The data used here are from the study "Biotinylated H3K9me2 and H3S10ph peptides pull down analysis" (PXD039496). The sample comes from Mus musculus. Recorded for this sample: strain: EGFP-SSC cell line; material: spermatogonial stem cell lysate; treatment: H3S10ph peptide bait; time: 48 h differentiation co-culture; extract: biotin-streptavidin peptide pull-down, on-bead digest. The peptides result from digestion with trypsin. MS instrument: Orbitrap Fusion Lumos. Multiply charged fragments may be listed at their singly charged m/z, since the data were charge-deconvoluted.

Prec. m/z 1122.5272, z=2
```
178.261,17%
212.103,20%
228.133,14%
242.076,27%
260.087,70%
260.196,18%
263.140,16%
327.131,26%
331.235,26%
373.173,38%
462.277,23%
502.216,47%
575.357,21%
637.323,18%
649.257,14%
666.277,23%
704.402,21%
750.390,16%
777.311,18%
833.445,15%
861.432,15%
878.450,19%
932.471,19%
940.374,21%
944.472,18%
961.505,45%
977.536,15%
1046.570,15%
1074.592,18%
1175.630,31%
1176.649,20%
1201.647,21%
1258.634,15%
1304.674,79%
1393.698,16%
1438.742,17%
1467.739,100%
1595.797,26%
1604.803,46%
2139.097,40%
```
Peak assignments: 242.076 = b2-H2O | 260.087 = b2 | 260.196 = y2 | 331.235 = y3 | 373.173 = b3 | 462.277 = y4 | 502.216 = b4 | 575.357 = y5 | 649.257 = b5 | 704.402 = y6 | 777.311 = b6 | 833.445 = y7 | 940.374 = b7 | 944.472 = y8-NH3 | 961.505 = y8 | 1074.592 = y9 | 1175.630 = y10 | 1304.674 = y11 | 1467.739 = y12 | 1595.797 = y13
Possible sequences:
#1 (cam)-SDLEM(ox)QYETLQEELMALK, probability 0.75